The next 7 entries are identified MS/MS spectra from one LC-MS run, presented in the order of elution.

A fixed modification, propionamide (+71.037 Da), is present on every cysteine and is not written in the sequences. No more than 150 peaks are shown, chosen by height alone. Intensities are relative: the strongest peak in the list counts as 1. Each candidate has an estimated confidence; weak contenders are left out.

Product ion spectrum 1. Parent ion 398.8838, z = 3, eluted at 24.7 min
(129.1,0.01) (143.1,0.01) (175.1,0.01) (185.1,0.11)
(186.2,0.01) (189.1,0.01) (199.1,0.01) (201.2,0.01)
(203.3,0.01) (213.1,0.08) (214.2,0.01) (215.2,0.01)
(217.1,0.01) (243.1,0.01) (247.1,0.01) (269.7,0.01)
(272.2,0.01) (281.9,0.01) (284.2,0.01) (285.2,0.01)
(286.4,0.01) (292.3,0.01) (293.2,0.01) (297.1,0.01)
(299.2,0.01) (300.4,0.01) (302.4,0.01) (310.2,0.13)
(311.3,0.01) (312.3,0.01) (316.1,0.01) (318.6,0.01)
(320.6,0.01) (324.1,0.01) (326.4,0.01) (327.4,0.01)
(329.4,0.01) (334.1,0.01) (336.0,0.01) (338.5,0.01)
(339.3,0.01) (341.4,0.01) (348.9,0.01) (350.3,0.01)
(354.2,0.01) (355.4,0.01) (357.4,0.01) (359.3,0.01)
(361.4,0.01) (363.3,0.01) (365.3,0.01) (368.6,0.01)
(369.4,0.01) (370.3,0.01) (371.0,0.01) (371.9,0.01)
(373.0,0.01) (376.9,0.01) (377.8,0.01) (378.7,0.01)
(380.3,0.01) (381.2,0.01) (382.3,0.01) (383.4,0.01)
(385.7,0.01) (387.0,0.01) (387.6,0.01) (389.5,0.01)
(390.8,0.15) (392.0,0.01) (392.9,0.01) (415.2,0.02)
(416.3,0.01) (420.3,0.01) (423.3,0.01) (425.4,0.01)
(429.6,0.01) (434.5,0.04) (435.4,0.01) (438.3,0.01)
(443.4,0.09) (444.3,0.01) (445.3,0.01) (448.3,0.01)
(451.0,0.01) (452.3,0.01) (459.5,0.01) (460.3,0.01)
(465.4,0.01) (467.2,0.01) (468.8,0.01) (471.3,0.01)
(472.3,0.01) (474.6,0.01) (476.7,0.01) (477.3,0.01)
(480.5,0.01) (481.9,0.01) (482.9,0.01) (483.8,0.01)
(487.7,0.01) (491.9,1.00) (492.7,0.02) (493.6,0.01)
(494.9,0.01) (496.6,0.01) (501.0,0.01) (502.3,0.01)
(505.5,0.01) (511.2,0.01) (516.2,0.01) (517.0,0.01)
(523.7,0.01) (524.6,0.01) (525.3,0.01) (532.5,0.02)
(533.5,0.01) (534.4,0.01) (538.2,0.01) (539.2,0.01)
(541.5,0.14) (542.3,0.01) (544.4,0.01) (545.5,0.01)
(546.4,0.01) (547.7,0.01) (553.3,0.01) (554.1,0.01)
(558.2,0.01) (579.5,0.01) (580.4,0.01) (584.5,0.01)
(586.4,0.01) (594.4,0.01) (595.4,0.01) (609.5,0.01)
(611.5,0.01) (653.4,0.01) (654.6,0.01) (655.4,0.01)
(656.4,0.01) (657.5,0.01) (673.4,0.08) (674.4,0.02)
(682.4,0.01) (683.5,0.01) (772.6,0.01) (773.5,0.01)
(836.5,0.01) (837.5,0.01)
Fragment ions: [(310.2, "y2 +YK"), (390.8, "y6(2+)"), (491.9, "y8(2+) +SD"), (541.5, "y9(2+) +V"), (213.1, "b2 +LV"), (415.2, "b4 +SD"), (443.4, "b8(2+)"), (532.5, "y9-H2O(2+)"), (434.5, "b8-H2O(2+)"), (185.1, "a2"), (416.3, "b4 iso1")]
Rank 1: LVSDNKLDYK, 90%
Monoisotopic mass: 1193.6292 Da
Precursor mass error: +0.3 ppm
Bonds covered: 4 of 9

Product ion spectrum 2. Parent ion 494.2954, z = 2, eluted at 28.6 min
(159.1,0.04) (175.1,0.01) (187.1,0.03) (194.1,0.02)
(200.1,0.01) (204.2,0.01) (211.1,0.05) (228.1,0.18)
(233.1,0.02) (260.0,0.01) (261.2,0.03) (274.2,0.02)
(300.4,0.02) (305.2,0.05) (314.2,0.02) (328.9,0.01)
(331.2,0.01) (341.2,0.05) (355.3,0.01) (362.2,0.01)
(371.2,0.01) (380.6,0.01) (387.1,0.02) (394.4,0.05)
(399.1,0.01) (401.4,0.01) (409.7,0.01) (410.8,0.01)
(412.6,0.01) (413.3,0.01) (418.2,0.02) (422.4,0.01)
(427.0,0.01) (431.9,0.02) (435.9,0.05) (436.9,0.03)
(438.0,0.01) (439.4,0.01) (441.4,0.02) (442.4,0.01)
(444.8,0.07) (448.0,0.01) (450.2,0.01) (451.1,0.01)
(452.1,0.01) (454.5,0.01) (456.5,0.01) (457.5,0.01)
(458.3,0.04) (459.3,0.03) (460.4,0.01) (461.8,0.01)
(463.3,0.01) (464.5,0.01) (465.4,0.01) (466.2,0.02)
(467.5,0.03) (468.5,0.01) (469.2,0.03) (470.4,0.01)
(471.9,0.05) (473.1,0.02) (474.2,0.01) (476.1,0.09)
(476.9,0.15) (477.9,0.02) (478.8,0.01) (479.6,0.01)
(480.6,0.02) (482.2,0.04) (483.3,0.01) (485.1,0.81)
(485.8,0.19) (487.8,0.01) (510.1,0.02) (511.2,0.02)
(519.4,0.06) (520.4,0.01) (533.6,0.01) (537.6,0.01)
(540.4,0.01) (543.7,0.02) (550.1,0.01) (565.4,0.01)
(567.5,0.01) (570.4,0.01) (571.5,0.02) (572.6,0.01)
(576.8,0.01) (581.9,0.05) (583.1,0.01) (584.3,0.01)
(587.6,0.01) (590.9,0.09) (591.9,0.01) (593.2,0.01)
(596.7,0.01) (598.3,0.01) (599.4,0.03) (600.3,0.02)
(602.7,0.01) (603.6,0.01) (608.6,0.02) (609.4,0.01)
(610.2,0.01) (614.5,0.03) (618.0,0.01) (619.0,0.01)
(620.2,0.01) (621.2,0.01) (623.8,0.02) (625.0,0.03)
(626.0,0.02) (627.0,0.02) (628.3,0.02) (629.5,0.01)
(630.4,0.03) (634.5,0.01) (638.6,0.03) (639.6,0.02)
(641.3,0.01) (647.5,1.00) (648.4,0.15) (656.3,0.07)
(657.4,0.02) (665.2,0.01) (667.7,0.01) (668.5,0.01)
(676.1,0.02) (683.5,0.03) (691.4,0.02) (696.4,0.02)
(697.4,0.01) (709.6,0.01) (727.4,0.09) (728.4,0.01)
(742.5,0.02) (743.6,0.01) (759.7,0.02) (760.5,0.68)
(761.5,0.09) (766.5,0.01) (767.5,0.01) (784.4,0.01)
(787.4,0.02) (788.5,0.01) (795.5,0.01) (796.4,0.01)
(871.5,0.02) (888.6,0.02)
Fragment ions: [(305.2, "y3 +TGK"), (418.2, "y4 +L"), (519.4, "y5 +T"), (647.5, "y6 +Q"), (760.5, "y7 +I"), (444.8, "y8(2+) +Q"), (228.1, "b2 +VQ"), (341.2, "b3 +I"), (469.2, "b4 +Q"), (683.5, "b6 +TL"), (187.1, "y2-NH3"), (630.4, "y6-NH3"), (871.5, "y8-NH3"), (211.1, "b2-NH3"), (485.1, "precursor-H2O(2+)"), (470.4, "b4 iso1"), (520.4, "y5 iso1"), (648.4, "y6 iso1"), (761.5, "y7 iso1")]
Rank 1: VQIQTLTGK, 99%
Monoisotopic mass: 986.5760 Da
Precursor mass error: +0.2 ppm
Bonds covered: 6 of 8

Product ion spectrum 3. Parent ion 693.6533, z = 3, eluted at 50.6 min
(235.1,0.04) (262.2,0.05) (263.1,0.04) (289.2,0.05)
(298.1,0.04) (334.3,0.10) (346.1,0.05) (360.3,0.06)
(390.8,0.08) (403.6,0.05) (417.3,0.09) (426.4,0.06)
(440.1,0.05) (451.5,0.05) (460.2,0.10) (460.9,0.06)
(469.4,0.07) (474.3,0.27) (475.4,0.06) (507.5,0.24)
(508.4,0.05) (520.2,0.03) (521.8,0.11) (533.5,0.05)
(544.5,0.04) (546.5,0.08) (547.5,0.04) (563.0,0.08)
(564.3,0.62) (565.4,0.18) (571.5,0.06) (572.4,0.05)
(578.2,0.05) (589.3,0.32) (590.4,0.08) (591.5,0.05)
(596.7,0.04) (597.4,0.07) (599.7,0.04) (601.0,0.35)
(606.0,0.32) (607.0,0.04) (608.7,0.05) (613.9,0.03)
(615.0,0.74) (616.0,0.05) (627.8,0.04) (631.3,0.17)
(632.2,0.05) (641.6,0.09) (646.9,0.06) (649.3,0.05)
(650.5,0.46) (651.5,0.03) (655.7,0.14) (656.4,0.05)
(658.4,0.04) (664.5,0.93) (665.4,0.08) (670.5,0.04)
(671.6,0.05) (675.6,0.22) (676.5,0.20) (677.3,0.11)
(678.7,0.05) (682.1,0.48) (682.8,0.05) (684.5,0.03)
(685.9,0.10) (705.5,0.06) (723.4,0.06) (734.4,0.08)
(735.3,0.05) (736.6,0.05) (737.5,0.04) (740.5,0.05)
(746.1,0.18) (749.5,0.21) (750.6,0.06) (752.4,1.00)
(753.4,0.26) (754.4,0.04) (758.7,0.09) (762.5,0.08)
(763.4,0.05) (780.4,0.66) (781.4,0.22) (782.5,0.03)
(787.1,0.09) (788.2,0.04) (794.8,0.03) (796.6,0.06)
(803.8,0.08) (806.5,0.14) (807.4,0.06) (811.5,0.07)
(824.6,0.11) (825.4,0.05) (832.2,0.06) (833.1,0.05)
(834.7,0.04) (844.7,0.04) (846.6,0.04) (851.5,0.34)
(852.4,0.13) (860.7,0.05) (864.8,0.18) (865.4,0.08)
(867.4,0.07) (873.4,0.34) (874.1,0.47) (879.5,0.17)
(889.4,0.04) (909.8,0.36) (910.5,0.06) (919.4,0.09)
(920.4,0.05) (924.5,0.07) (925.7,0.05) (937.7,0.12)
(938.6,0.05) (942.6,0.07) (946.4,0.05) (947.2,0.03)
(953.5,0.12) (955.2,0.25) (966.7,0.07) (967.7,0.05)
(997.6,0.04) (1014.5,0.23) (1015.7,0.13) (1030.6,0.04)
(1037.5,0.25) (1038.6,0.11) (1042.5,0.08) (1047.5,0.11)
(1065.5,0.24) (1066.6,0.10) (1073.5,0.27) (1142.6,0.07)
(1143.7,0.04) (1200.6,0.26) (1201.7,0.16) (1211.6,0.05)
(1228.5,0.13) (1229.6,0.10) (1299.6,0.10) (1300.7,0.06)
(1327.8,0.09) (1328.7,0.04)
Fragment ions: [(262.2, "y2 +SR"), (564.3, "y5 +GNM"), (780.4, "y7 +SE"), (390.8, "y7(2+)"), (879.5, "y8 +V"), (1042.5, "y9 +Y"), (521.8, "y9(2+)"), (746.1, "y13(2+)"), (873.4, "y16(2+) +PGT"), (955.2, "y17(2+) +Y"), (334.3, "b3 +AVY"), (589.3, "b6 +PGT"), (924.5, "b9 +GDY"), (1037.5, "b10 +I"), (1200.6, "b11 +Y"), (601.0, "b11(2+)"), (1299.6, "b12 +V"), (650.5, "b12(2+)"), (758.7, "b14(2+) +SE"), (787.1, "b15(2+) +G"), (909.8, "b17(2+) +NM"), (641.6, "b12-H2O(2+)"), (749.5, "b14-H2O(2+)"), (565.4, "y5 iso1"), (590.4, "b6 iso1"), (781.4, "y7 iso1"), (1038.6, "b10 iso1"), (1201.7, "b11 iso1"), (1300.7, "b12 iso1")]
Rank 1: AVYPGTGDYIYVSEGNMSR, 99%
Monoisotopic mass: 2077.9415 Da
Precursor mass error: -1.7 ppm
Bonds covered: 10 of 18

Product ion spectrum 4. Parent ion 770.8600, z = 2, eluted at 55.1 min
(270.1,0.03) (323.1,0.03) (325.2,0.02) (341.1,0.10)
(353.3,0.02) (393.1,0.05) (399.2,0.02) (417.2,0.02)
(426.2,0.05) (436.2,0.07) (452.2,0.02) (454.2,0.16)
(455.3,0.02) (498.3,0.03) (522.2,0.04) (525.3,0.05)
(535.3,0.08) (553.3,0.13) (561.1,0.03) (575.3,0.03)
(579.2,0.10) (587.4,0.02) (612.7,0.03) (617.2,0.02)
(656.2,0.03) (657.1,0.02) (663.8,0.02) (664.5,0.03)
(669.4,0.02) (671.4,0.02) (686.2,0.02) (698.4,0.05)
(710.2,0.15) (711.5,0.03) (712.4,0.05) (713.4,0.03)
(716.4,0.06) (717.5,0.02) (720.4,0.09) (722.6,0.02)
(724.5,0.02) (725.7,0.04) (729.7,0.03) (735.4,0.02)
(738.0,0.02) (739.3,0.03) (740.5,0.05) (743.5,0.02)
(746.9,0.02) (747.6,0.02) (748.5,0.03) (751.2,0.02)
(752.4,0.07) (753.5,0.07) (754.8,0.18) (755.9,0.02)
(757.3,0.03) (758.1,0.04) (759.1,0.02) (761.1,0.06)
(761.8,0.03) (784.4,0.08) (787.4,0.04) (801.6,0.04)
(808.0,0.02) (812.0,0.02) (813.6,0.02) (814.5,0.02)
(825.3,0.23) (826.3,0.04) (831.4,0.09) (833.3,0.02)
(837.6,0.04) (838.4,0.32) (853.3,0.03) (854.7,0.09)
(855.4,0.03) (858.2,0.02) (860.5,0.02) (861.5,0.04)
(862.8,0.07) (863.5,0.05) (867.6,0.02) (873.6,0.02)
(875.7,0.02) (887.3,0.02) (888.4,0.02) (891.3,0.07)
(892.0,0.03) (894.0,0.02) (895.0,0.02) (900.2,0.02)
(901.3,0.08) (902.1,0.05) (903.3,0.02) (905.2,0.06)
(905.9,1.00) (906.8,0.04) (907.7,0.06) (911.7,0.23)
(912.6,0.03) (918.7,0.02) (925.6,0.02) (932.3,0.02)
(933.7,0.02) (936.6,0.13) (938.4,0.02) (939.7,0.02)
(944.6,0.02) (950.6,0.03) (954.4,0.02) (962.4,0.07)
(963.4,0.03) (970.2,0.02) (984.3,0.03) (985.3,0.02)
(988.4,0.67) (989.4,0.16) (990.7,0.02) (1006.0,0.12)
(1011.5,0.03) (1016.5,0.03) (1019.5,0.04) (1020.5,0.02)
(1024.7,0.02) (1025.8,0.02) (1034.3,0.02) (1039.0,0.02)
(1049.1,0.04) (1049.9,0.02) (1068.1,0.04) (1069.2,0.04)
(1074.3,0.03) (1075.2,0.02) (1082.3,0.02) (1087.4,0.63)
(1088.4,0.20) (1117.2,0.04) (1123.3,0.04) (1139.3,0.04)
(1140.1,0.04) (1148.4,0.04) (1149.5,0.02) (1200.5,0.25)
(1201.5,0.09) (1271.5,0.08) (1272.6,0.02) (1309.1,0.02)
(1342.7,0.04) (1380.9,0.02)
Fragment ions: [(393.1, "y3 +SMR"), (522.2, "y4 +E"), (579.2, "y5 +G"), (710.2, "y6 +M"), (825.3, "y7 +D"), (988.4, "y8 +Y"), (1087.4, "y9 +V"), (1200.5, "y10 +I"), (1271.5, "y11 +A"), (1342.7, "y12 +A"), (720.4, "y13(2+) +P"), (270.1, "b3 +TPA"), (341.1, "b4 +A"), (454.2, "b5 +I"), (553.3, "b6 +V"), (716.4, "b7 +Y"), (831.4, "b8 +D"), (962.4, "b9 +M"), (1019.5, "b10 +G"), (1148.4, "b11 +E"), (323.1, "b4-H2O"), (436.2, "b5-H2O"), (535.3, "b6-H2O"), (698.4, "b7-H2O"), (426.2, "a5"), (525.3, "a6"), (455.3, "b5 iso1"), (717.5, "b7 iso1"), (826.3, "y7 iso1"), (963.4, "b9 iso1"), (989.4, "y8 iso1"), (1020.5, "b10 iso1"), (1088.4, "y9 iso1"), (1149.5, "b11 iso1"), (1201.5, "y10 iso1"), (1272.6, "y11 iso1")]
Rank 1: TPAAIVYDMGESMR, 99%
Monoisotopic mass: 1539.7062 Da
Precursor mass error: -0.5 ppm
Bonds covered: 11 of 13

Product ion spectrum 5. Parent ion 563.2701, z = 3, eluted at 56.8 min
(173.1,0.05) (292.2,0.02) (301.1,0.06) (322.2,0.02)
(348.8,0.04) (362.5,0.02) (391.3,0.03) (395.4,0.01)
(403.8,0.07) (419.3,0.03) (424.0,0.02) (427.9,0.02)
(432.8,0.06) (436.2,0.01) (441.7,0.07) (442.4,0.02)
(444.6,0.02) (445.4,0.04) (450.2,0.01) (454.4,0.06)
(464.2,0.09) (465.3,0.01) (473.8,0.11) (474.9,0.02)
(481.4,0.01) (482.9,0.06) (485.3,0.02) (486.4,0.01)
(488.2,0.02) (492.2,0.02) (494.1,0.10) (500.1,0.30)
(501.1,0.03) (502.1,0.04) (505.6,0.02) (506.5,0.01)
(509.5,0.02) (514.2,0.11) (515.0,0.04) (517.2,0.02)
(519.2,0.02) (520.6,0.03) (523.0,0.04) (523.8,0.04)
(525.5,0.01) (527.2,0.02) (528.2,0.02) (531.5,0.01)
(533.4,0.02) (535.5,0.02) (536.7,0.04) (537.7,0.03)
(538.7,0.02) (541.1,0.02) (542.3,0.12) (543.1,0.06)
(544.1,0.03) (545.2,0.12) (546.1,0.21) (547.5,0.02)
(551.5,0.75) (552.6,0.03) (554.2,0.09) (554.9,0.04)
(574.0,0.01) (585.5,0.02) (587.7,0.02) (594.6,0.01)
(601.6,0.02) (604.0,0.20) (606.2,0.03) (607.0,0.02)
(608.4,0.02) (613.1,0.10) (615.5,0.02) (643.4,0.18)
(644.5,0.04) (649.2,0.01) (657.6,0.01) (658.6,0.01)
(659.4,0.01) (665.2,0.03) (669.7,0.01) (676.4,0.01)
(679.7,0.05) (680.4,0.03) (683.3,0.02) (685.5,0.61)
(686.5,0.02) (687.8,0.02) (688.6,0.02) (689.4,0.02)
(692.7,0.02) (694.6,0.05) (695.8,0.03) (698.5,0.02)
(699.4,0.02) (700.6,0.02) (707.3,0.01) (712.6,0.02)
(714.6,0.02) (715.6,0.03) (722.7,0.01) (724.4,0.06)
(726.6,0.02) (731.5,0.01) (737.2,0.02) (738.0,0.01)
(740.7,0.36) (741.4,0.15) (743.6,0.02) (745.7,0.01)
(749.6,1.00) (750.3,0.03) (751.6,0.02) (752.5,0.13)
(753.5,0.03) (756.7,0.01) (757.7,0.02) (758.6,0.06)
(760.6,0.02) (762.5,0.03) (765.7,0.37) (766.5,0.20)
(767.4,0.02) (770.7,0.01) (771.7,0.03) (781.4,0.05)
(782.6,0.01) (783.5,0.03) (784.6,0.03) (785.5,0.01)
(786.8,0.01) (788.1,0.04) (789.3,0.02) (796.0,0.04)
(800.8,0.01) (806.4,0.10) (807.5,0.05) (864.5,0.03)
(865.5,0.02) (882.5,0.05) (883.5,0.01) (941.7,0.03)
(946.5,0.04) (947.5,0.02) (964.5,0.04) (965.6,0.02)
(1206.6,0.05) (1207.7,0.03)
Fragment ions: [(542.3, "y4"), (643.4, "y5 +T"), (806.4, "y6 +Y"), (454.4, "y7(2+) +T"), (964.5, "y8 +G"), (482.9, "y8(2+)"), (613.1, "y10(2+) +PY"), (173.1, "b2 +TA"), (301.1, "b3 +Q"), (464.2, "b4 +Y"), (724.4, "b6 +PY"), (781.4, "b7 +G"), (882.5, "b8 +T"), (473.8, "y8-H2O(2+)"), (604.0, "y10-H2O(2+)"), (685.5, "y11-H2O(2+)"), (749.6, "y12-H2O(2+)"), (514.2, "b9-H2O(2+)"), (465.3, "b4 iso1"), (644.5, "y5 iso1"), (782.6, "b7 iso1"), (807.5, "y6 iso1"), (883.5, "b8 iso1"), (965.6, "y8 iso1")]
Rank 1: TAQYPYGTYTTFFK, 99%
Monoisotopic mass: 1686.7930 Da
Precursor mass error: -2.7 ppm
Bonds covered: 8 of 13

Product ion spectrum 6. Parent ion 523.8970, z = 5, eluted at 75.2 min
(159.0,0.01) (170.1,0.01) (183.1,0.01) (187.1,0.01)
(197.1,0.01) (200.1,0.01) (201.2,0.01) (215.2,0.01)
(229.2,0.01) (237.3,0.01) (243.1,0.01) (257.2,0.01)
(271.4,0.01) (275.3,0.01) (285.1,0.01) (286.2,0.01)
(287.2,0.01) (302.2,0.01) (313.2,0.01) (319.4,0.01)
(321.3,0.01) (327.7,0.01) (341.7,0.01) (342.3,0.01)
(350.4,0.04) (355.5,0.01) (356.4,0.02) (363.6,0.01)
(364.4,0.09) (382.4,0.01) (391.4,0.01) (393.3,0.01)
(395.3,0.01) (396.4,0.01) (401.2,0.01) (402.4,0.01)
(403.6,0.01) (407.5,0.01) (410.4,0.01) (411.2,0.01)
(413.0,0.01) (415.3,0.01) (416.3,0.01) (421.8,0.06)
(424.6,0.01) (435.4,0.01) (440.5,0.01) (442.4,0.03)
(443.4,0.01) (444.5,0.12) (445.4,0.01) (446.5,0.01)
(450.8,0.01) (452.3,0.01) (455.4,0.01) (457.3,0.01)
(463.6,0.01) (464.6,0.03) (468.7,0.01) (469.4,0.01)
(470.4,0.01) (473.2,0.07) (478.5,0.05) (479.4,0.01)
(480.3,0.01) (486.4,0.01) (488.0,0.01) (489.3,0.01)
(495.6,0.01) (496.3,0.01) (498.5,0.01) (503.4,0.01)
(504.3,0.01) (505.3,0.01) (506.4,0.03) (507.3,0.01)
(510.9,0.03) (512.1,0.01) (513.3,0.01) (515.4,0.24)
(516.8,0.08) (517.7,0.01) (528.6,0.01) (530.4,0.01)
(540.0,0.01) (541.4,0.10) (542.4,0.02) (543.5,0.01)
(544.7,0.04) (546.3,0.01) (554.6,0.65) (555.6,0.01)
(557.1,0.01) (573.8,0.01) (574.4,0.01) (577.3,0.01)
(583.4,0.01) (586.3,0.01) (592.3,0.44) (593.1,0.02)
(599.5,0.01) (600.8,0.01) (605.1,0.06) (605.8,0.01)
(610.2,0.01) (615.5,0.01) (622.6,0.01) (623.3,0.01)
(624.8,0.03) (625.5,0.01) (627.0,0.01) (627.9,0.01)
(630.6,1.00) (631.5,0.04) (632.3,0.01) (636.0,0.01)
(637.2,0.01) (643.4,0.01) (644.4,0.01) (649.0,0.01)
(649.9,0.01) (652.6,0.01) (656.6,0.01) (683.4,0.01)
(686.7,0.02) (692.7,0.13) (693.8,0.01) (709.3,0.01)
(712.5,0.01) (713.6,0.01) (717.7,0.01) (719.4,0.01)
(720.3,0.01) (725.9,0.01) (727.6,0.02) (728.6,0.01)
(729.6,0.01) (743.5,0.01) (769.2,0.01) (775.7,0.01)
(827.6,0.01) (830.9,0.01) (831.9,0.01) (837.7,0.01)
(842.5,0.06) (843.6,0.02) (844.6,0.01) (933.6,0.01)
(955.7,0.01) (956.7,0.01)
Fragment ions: [(515.4, "y4"), (356.4, "y6(2+) +PV"), (516.8, "y13(3+)"), (554.6, "y14(3+) +L"), (630.6, "y16(3+) +DI"), (692.7, "y17(3+) +W"), (442.4, "b4"), (541.4, "b5 +V"), (727.6, "b6 +W"), (364.4, "b6(2+)"), (842.5, "b7 +D"), (421.8, "b7(2+)"), (592.3, "y15(3+) or b10(2+)"), (443.4, "b4 iso1"), (542.4, "b5 iso1"), (728.6, "b6 iso1"), (843.6, "b7 iso1")]
Rank 1: AKIEVWDILDEVIKDHPVLLNR, 90%
Monoisotopic mass: 2614.4483 Da
Precursor mass error: +0.1 ppm
Bonds covered: 8 of 21

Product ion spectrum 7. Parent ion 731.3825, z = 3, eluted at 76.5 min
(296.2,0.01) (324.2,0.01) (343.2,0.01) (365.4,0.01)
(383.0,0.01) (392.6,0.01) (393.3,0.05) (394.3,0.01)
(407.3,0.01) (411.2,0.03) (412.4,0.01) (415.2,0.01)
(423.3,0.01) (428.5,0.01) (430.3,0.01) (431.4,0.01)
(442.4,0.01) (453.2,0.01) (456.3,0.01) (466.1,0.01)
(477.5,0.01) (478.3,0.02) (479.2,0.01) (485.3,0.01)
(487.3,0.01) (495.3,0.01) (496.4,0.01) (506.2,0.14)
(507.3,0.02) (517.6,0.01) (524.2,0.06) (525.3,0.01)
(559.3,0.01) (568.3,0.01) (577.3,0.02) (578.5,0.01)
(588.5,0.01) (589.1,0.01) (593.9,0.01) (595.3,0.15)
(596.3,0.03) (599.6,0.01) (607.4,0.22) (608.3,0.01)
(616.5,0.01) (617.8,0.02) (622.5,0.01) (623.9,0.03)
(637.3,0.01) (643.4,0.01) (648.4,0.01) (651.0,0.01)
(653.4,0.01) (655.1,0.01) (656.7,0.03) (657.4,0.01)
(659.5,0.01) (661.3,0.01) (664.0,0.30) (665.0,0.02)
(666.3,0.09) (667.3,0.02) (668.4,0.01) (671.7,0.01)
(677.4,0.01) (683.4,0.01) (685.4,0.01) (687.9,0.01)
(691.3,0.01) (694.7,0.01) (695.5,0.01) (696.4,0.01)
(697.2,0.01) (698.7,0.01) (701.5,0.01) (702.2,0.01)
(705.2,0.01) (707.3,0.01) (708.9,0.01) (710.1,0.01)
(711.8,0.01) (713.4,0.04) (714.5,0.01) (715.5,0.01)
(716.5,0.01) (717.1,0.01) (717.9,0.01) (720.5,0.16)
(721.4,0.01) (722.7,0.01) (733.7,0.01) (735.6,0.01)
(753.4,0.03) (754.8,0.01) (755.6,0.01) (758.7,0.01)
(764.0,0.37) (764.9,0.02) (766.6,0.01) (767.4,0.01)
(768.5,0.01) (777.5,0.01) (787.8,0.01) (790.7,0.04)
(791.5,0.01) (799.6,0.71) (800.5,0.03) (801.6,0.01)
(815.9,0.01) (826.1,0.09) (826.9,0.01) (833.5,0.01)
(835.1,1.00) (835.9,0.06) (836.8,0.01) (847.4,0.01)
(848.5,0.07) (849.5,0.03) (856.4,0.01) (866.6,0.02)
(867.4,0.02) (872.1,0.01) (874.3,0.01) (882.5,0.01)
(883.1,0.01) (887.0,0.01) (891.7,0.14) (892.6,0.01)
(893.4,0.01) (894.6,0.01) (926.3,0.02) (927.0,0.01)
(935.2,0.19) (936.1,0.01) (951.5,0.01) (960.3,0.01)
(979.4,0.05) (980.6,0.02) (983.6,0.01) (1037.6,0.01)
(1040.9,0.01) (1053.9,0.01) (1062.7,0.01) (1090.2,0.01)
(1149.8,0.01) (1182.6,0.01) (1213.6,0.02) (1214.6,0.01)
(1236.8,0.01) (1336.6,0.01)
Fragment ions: [(1213.6, "y10"), (607.4, "y10(2+)"), (664.0, "y11(2+) +I"), (720.5, "y12(2+) +L"), (764.0, "y13(2+) +S"), (799.6, "y14(2+) +A"), (835.1, "y15(2+) +A"), (891.7, "y16(2+) +L"), (935.2, "y17(2+) +S"), (623.9, "y17(3+)"), (656.7, "y18(3+) +V"), (411.2, "b4"), (524.2, "b5 +L"), (595.3, "b6 +A"), (666.3, "b7 +A"), (753.4, "b8 +S"), (979.4, "b10 +LI"), (826.1, "y15-H2O(2+)"), (393.3, "b4-H2O"), (506.2, "b5-H2O"), (848.5, "b9-H2O"), (394.3, "b4-H2O iso1"), (412.4, "b4 iso1"), (507.3, "b5-H2O iso1"), (525.3, "b5 iso1"), (596.3, "b6 iso1"), (667.3, "b7 iso1"), (849.5, "b9-H2O iso1"), (1214.6, "y10 iso1")]
Rank 1: [Gln->pyro-Glu]-QLVSLAASLIPFLEHDDANR, 90%
Monoisotopic mass: 2191.1273 Da
Precursor mass error: -0.8 ppm
Bonds covered: 9 of 19

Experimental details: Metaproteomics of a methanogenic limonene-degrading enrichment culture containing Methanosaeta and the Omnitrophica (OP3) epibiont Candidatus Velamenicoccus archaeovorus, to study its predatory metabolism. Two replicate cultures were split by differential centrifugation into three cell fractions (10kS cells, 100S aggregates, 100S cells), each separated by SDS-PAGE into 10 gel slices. Conditions of this sample: run type: fraction series; organism: Methanosaeta and Candidatus Velamenicoccus archaeovorus (enrichment culture); material: cells; medium: methanogenic medium with limonene as carbon source; extract: 10 000 S pellet (10kS cells); fraction: gel slice 02. The proteins underwent trypsin digestion. Spectra were acquired by CID fragmentation; the instrument was LTQ Orbitrap Velos. Fragments were measured at unit resolution, so match them within 0.5 m/z.